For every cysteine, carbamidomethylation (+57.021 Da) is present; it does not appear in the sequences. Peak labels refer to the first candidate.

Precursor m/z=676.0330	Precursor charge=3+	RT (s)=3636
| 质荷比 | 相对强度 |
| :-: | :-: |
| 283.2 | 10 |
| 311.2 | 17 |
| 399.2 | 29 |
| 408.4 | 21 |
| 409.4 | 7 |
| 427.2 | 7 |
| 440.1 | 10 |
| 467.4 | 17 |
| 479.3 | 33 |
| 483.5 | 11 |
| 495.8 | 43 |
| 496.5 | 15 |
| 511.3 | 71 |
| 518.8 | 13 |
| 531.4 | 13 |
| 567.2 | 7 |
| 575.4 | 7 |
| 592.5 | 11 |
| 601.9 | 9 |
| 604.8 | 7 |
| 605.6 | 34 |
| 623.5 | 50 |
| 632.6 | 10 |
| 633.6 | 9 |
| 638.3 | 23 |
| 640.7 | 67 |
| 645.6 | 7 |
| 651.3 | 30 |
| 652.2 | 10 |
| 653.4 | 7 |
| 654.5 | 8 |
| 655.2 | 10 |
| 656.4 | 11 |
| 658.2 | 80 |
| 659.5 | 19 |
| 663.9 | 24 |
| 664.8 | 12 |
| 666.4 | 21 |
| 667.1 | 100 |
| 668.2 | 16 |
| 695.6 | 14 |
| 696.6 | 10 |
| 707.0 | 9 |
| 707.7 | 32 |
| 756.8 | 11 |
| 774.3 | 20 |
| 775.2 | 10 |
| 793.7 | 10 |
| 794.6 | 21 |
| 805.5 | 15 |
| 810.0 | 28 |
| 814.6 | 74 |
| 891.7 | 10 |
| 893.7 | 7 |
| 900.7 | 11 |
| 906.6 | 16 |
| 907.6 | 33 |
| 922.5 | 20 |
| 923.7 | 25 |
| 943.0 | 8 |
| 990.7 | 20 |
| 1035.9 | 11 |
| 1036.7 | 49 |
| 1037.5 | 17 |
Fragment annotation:
b4: 399.2
y3: 408.4
y3 M+1: 409.4
y4: 479.3
b9^2: 483.5
y9^2: 495.8
b10^2: 518.8
y10^2: 531.4
y5: 592.5
y6: 707.7
b16^2: 810.0
y15^2: 814.6
y8: 893.7
y17^2: 900.7
b18^2: 923.7
y9: 990.7
b10: 1036.7
b10 M+1: 1037.5
Rank 1: ILATPPQEDAPSVDIANIR(+6)
Estimated confidence: very strong, 99%
PTMs: a heavy SILAC label on R19; Calculated mass: 2025.0838 Da; Precursor error: -3.3 ppm; Matched intensity: 32%; Cleavages seen: 10 of 18; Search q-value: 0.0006; Protein match: Transketolase (Tkt, P40142); Residues: 284-302; Species: Mus musculus; Observed mass: 2025.077 Da; Stretches of unproven order: A3-T4, P5-D9, S12-V13, N17-I18

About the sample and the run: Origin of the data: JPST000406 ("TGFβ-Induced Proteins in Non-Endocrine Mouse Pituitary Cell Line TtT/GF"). The sample was obtained from Mus musculus. Sample details: strain: TtT/GF; material: cultured cells; silac mix: vehicle (light) and TGFβ (heavy); fraction: fraction 2. The protease used was trypsin. Analysis was carried out on LTQ Orbitrap. Fragment m/z values are accurate only to about 0.5.